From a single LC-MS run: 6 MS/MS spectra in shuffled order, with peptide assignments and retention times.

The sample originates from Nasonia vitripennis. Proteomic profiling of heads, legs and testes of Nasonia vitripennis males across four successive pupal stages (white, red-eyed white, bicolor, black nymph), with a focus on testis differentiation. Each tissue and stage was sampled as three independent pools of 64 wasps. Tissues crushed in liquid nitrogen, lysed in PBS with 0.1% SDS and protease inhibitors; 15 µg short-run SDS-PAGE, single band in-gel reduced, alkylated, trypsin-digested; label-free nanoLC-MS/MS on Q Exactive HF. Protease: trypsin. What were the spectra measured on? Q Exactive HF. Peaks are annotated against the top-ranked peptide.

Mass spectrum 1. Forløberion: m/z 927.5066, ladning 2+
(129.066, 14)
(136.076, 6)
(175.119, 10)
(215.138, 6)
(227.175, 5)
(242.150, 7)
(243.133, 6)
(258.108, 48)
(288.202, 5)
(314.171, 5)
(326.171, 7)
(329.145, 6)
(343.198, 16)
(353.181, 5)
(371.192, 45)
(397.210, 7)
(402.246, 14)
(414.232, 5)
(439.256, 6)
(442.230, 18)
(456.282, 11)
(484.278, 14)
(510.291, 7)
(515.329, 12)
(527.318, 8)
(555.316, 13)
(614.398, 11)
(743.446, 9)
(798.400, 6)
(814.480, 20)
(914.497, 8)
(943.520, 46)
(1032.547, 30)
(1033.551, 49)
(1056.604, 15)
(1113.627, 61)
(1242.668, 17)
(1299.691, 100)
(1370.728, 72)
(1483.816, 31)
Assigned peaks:
ion	m/z
y1 +R	175.119
y2 +L	288.202
y3 +N	402.246
y4 +I	515.329
y5 +V	614.398
y6 +E	743.446
y7 +A	814.480
y8 +E	943.520
y9 +I	1056.604
y10 +G	1113.627
y11 +E	1242.668
y12 +G	1299.691
y13 +A	1370.728
y14 +L	1483.816
b2 +GA	129.066
b3 +E	258.108
b4 +I	371.192
b5 +L	484.278
b6 +A	555.316
b9 +GEG	798.400
b4-18	353.181
a4	343.198
a5	456.282
a6	527.318
int. EI-28	215.138
int. IL	227.175
int. LAG	242.150
int. EI	243.133
int. AEI	314.171
Shortlist: {"GAEILAGEGIEAEVINLR": "99%"}
RT: 82.1 min

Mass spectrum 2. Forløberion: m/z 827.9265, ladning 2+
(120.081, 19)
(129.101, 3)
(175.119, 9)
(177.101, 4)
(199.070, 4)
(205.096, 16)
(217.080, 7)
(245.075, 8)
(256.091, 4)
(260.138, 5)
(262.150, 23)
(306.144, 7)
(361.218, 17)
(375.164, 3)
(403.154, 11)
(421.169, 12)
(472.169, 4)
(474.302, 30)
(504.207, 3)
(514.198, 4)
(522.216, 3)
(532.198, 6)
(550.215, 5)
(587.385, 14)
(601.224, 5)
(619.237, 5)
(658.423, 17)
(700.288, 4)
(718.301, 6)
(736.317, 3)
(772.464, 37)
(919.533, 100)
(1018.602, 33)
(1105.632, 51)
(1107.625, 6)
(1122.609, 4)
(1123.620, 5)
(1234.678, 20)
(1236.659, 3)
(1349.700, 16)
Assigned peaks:
ion	m/z
y1 +R	175.119
y2 +S	262.150
y3 +V	361.218
y4 +L	474.302
y5 +I	587.385
y6 +A	658.423
y7 +N	772.464
y8 +F	919.533
y9 +V	1018.602
y10 +S	1105.632
y11 +E	1234.678
y12 +D	1349.700
b2 +FG	205.096
b3 +T	306.144
b4 +D	421.169
b5 +E	550.215
b7 +SV	736.317
b5-18	532.198
b6-18	619.237
b7-18	718.301
a2	177.101
a5	522.216
int. TD-18	199.070
int. TD	217.080
int. DE	245.075
Imm-F	120.081
Shortlist: {"FGTDESVFNAILVSR": "99%"}
RT: 83.2 min

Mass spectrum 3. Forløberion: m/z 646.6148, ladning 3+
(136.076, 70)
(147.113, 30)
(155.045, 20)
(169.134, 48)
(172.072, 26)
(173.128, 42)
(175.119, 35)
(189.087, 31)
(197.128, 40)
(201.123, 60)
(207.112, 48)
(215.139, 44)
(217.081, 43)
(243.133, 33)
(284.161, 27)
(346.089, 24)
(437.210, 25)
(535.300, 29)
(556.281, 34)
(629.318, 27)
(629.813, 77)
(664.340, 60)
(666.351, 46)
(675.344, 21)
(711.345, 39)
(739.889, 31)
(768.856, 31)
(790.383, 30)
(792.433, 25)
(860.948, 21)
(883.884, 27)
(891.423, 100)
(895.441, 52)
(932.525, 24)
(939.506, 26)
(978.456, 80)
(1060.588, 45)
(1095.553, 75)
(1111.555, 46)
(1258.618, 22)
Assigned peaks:
ion	m/z
y1 +R	175.119
y4 +FNV	535.300
y5 +E	664.340
y6 +K	792.433
y7 +F	939.506
y9 +GD	1111.555
y9(2+)	556.281
y10 +F	1258.618
y10(2+)	629.813
y11(2+) +Y	711.345
y12(2+) +D	768.856
y14(2+) +DD	883.884
b2 +GN	172.072
b2-17	155.045
int. DDD	346.089
Imm-Y	136.076
Shortlist: {"GNDDDYFGDFKEFNVR": "99%"}
RT: 72.9 min

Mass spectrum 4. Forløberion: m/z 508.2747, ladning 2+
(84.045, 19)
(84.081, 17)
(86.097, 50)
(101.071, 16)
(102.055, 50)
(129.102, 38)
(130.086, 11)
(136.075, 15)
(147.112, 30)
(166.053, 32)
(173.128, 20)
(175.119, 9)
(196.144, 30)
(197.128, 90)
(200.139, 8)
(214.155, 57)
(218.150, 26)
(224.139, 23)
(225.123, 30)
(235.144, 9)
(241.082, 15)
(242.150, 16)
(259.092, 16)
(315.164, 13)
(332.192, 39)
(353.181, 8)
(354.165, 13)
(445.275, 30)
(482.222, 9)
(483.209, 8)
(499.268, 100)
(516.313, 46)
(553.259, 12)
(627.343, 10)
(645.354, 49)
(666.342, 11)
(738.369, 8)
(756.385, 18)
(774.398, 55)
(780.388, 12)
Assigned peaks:
ion	m/z
y1 +K	147.112
y2 +A	218.150
y3 +N	332.192
y4 +L	445.275
y5 +A	516.313
y6 +E	645.354
y7 +E	774.398
b2 +QL	242.150
y1-18	129.102
y1-17	130.086
y2-18	200.139
y3-17	315.164
y6-18	627.343
y7-18	756.385
b2-18	224.139
b2-17	225.123
b3-18	353.181
b3-17	354.165
b4-18	482.222
b4-17	483.209
b5-18	553.259
b6-18	666.342
b7-18	780.388
a1	101.071
a2	214.155
parent-18(2+)	499.268
int. EE-18	241.082
int. EE	259.092
Imm-E-18	84.045
Imm-K-17	84.081
Imm-L/I	86.097
Imm-E	102.055
Shortlist: {"QLEEALNAK": "99%"}
RT: 28.8 min

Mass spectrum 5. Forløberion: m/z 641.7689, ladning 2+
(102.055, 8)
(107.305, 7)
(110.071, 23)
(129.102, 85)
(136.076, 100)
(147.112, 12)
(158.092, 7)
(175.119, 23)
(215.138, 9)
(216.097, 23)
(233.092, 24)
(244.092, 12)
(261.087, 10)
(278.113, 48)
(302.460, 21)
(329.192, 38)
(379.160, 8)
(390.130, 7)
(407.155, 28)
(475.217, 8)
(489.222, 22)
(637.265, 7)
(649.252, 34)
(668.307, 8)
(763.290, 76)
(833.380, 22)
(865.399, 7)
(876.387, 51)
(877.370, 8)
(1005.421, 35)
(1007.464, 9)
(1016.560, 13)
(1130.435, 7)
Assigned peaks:
ion	m/z
y1 +R	175.119
y3 +PG	329.192
y4 +C[+57.0215]	489.222
y5 +C[+57.0215]	649.252
y6 +N	763.290
y7 +L	876.387
y8 +E	1005.421
b2 +YN	278.113
b3 +E	407.155
y1-17	158.092
b2-17	261.087
b3-17	390.130
a3	379.160
int. NE-28	216.097
int. NE	244.092
Imm-E	102.055
Imm-Y	136.076
Shortlist: {"YNELNC[+57.0215]C[+57.0215]PGR": "99%"}
RT: 25.6 min

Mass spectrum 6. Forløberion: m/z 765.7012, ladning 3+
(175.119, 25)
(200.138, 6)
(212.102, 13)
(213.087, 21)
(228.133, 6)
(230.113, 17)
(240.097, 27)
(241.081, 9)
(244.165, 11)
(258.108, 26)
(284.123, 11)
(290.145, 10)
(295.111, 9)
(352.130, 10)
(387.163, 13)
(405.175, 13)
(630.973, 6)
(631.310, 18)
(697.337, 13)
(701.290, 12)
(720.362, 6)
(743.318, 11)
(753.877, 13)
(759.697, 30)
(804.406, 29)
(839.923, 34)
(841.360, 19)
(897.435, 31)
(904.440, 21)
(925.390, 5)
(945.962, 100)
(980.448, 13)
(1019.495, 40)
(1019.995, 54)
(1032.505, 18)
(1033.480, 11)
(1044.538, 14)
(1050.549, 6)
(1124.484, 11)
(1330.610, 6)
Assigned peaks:
ion	m/z
y1 +R	175.119
y2 +D	290.145
y7	841.360
y10 +PAD	1124.484
y12(2+) +IR	697.337
y13(2+) +I	753.877
y14(2+) +T	804.406
y15(2+) +A	839.923
y16(2+) +D	897.435
y17(2+) +P	945.962
y17(3+)	630.973
y18(2+) +F	1019.495
b2 +QE	258.108
b3 +F	405.175
b2-18	240.097
b2-17	241.081
b3-18	387.163
a2	230.113
parent-18(3+)	759.697
int. PD	213.087
int. PDA	284.123
y18(2+) iso1	1019.995
Shortlist: {"QEFPDATIIRPADTYGTEDR": "99%"}
RT: 60.3 min